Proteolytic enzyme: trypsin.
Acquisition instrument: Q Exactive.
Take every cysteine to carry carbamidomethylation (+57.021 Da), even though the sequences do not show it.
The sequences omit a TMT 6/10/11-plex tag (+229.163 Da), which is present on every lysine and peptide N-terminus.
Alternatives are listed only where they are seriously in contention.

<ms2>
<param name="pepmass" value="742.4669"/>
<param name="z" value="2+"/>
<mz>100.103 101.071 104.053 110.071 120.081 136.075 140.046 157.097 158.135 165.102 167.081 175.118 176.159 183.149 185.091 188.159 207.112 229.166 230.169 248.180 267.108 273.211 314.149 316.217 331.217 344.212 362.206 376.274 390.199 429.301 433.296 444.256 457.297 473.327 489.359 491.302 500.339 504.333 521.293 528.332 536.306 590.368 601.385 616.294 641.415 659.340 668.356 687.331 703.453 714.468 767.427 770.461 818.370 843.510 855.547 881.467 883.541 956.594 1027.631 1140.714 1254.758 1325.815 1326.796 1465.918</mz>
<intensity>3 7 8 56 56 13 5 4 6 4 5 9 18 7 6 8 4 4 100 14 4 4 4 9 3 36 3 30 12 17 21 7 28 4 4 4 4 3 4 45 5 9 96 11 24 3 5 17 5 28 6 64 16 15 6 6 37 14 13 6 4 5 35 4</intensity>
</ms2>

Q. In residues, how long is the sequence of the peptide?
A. The peptide is 10 residues long.

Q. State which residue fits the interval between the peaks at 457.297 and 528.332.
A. The gap comes to 71.035. The residue that fits is alanine (A), residue mass 71.037.

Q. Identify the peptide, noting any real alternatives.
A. NLALELPAGK
Estimated confidence: confident

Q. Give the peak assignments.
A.
230.169 intact tag
601.385 y4
770.461 b5
528.332 b3
883.541 b6
344.212 b1
376.274 y1
457.297 b2
714.468 y5
641.415 b4
433.296 y2
429.301 a2
843.510 y6
956.594 y7
1027.631 y8
316.217 a1
855.547 a6
1140.714 y9
500.339 a3
504.333 y3

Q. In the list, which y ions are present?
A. y1, y2, y3, y4, y5, y6, y7, y8 and y9.